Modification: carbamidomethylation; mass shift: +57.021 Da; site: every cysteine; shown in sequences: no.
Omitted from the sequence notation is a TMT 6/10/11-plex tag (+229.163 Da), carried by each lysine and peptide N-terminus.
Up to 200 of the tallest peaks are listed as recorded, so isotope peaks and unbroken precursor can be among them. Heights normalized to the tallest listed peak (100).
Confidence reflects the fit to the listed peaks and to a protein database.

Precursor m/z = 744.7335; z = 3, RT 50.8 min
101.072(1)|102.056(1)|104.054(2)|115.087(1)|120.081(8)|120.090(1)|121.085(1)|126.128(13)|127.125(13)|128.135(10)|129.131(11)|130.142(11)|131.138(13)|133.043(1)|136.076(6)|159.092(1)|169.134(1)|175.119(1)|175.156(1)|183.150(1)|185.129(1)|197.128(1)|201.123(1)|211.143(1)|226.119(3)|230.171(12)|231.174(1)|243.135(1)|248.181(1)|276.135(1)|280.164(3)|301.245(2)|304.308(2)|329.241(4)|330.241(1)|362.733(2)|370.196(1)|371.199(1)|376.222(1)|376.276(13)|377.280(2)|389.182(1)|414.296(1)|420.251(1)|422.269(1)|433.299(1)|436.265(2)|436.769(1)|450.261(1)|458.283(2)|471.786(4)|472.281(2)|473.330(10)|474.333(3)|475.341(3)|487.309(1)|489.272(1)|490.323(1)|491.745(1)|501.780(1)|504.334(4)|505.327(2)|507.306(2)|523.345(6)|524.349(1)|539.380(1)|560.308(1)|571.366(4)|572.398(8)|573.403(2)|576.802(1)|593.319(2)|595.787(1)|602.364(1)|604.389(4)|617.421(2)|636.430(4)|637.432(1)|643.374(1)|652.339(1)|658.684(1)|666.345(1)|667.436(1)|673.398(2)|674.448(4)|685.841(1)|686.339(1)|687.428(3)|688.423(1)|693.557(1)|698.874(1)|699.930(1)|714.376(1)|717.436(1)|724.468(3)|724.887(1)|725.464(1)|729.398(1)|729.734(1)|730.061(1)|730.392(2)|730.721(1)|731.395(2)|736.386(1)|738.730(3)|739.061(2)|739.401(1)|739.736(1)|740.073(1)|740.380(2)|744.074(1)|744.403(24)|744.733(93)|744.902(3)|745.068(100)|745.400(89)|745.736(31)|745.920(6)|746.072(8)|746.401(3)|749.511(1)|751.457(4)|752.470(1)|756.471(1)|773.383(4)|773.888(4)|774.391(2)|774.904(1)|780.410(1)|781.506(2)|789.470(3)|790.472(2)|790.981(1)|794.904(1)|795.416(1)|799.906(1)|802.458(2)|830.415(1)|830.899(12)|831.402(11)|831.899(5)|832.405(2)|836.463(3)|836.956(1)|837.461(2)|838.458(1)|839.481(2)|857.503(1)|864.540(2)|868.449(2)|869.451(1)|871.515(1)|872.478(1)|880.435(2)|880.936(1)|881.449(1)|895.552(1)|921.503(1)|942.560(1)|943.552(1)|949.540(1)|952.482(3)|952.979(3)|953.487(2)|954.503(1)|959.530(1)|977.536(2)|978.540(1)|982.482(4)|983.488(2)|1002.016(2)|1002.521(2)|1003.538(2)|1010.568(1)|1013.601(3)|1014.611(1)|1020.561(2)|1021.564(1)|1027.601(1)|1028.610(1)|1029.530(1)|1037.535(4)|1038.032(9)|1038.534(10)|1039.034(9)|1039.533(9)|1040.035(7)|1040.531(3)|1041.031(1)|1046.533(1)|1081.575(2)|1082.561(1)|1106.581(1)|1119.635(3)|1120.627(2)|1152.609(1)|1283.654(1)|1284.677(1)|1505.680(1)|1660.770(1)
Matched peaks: 376.276 [y1], 473.330 [y2], 572.398 [y3], 687.428 [y4], 1081.575 [y8], 1152.609 [y9], 576.802 [y9 2+], 1283.654 [y10], 698.874 [y11 2+], 780.410 [y12 2+], 952.482 [y15 2+], 329.241 [b1], 489.272 [b2], 560.308 [b3], 673.398 [b4], 836.463 [b5], 949.540 [b6], 301.245 [a1], 738.730 [precursor-H2O 3+], 744.733 [precursor 3+], 104.054 [imm(M)], 133.043 [imm(C(cam))], 136.076 [imm(Y)], 230.171 [whole tag], 126.128 [tag reporter], 127.125 [tag reporter], 128.135 [tag reporter], 129.131 [tag reporter], 130.142 [tag reporter], 131.138 [tag reporter], 231.174 [whole tag 13C], 330.241 [b1 13C], 377.280 [y1 13C], 474.333 [y2 13C], 573.403 [y3 13C], 739.061 [precursor-H2O 3+ 13C], 739.401 [precursor-H2O 3+ 13C2], 739.736 [precursor-H2O 3+ 13C3], 745.068 [precursor 3+ 13C], 745.400 [precursor 3+ 13C2], 745.736 [precursor 3+ 13C3], 837.461 [b5 13C], 838.458 [b5 13C2], 952.979 [y15 2+ 13C], 953.487 [y15 2+ 13C2]
Top candidate: VCALYIMAGTVDDVPK with a sodium ion in place of a proton (+21.982 Da) (unlocalised) (confidence 90%)
Source protein: Malectin (Mlec, Q5FVQ4) | Protein's organism: Rattus norvegicus

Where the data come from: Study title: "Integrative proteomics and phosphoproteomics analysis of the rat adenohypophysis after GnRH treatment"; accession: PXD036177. Biological source: Rattus norvegicus. The proteins underwent trypsin digestion. Instrument: Q Exactive HF; fragmentation: HCD.